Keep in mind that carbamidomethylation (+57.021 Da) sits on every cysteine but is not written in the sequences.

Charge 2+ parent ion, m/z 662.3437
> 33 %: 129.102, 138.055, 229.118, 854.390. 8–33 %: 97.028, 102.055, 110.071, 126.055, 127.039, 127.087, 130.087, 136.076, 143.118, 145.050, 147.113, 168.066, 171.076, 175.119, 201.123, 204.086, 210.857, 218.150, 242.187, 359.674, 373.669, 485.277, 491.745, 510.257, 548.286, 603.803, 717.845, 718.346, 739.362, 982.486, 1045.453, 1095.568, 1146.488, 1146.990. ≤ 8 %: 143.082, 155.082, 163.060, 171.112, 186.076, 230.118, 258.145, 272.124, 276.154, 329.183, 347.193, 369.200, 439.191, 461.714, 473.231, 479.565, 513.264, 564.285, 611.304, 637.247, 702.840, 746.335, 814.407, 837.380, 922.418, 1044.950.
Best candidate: VELKN[+0.9840]GATYEAK
Certainty: 0.99
Formula: C58H94N14O21; Monoisotopic mass: 1322.6718 Da; Explained intensity: 49%; Backbone bonds with an ion: 9 of 11; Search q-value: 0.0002; Residues whose order the peaks leave open: V1-E2, G6-A7
Peak labels: imm(E) 102.055, y1-H2O 129.102, y1-NH3 130.087, imm(Y) 136.076, y1 147.113, a2 201.123, y2 218.150, b2 229.118, y3-H2O 329.183, y3 347.193, y9²⁺ 491.745, y4 510.257, y10²⁺ 548.286, y11-H2O²⁺ 603.803, y5 611.304, y7 739.362, y8 854.390, y9 982.486, y10 1095.568

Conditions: The sample was prepared from Homo sapiens. Human aortic valve leaflets from heart transplant donors (controls) and from patients with calcific aortic valve disease, the latter split into noncalcified and calcified regions, were profiled by extracellular matrix proteomics to study hyalectan remodelling. This dataset holds the guanidine hydrochloride (core matrisome) extracts. Recorded for this sample: material: aortic valve leaflet; extract: 4 M guanidine hydrochloride extract (core matrisome), deglycosylated. Cleavage enzyme: trypsin. These are HCD spectra acquired on Q Exactive HF.